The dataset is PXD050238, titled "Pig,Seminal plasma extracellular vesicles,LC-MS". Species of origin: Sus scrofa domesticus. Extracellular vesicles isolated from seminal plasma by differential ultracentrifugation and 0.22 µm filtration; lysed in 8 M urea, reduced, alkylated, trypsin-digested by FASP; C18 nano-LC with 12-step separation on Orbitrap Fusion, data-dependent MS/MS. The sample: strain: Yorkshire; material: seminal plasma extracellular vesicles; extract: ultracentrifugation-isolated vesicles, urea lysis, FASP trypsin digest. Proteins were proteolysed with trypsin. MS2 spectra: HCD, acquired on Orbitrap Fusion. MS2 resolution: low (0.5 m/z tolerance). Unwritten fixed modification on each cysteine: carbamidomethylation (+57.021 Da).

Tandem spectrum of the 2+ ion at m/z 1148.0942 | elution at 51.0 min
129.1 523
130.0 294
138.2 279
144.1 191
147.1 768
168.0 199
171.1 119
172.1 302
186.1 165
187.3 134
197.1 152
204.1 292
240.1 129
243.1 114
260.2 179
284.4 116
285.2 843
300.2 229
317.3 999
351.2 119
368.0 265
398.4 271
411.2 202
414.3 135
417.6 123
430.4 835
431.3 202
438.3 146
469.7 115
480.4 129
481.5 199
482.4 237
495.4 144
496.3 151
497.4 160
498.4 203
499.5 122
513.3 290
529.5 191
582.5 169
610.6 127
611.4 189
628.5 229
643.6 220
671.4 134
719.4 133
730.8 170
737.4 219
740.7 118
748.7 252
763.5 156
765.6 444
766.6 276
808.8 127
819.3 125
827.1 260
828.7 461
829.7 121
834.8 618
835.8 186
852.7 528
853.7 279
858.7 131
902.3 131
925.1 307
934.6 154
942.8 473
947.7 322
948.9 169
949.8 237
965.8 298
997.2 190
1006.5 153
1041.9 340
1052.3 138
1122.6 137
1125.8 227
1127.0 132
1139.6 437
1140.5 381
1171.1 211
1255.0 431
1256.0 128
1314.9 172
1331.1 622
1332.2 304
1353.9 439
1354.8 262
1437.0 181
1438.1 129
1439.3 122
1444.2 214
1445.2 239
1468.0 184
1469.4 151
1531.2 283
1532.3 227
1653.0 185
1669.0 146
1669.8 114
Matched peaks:
147.1 y1
172.1 b2
260.2 y2
285.2 b3
317.3 y3
398.4 b4
430.4 y4
431.3 y4 isotope
481.5 b5-H2O
482.4 b5-NH3
529.5 y5
610.6 b6-H2O
611.4 b6-NH3
628.5 b6
643.6 y6
748.7 b7-NH3
765.6 b7
766.6 b7 isotope
828.7 y8
829.7 y8 isotope
834.8 y15²⁺
852.7 b8
853.7 b8 isotope
942.8 y9
947.7 b9-H2O
948.9 b9-H2O isotope
949.8 y17²⁺
965.8 b9
1041.9 y10
1125.8 b10
1127.0 b10 isotope
1171.1 y11
1255.0 b11
1256.0 b11 isotope
1331.1 y12
1332.2 y12 isotope
1353.9 b12
1354.8 b12 isotope
1444.2 y13
1445.2 y13 isotope
1468.0 b13
1531.2 y14
1532.3 y14 isotope
1653.0 b15
Top hit: NGLLTEHSICEVNGQNVIGLK
Estimated confidence: secure, 99%
Modifications: only the fixed ones; Formula: C97H163N29O33S; Calculated monoisotopic mass: 2294.1689 Da; Intensity explained: 59%; Protein match: Syndecan binding protein (SDCBP, A0A8D1PT18); Location: 293-313; Taxon: Sus scrofa; Observed mass: 2294.174 Da; Residues the ladder does not order: N1-G2, T5-E6, G14-Q15